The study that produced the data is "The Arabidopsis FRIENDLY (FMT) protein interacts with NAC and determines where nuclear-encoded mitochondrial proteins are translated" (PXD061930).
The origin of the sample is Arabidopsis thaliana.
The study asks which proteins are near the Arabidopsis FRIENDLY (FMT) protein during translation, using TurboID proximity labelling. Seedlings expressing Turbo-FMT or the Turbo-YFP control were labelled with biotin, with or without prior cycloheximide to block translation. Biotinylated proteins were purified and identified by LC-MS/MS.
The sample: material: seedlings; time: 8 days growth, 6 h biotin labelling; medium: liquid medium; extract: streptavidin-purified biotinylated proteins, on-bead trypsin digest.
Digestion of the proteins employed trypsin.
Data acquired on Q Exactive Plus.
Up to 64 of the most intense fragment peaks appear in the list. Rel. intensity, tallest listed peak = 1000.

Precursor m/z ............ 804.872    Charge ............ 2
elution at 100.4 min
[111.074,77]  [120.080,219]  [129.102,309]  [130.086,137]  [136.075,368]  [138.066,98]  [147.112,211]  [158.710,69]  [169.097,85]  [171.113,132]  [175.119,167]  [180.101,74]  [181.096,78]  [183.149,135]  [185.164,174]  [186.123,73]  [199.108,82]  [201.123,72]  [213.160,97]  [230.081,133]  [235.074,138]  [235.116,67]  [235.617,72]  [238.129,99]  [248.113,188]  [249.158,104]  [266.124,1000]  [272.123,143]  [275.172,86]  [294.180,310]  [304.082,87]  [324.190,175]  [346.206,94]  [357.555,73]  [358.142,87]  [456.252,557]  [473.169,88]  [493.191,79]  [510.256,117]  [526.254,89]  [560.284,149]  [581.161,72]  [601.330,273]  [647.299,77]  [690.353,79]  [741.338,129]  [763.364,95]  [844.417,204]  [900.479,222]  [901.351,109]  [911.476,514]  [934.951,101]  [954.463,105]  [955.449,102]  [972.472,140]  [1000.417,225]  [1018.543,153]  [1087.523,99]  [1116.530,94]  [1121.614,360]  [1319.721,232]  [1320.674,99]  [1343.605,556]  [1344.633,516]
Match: AGHPMEDYVVSEFK
How sure: highly likely, 90%
Runners-up: -
Modifications: none; Chemical formula: C72H105N17O23S; Share of listed intensity explained: 36%; Cleavages seen: 6 of 13; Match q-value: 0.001; Observed mass: 1607.729 Da; Order taken from the database: A1-H3, P4-Y8, S11-E12
Assignments:
* 147.112 = y1
* 294.180 = y2
* 510.256 = y4
* 1343.605 = y11
* 266.124 = b3
* 901.351 = b8
* 1000.417 = b9
* 129.102 = y1-H2O
* 130.086 = y1-NH3
* 248.113 = b3-H2O
* 238.129 = a3
* 358.142 = int(PME)
* 473.169 = int(PMED)
* 120.080 = F immonium
* 136.075 = Y immonium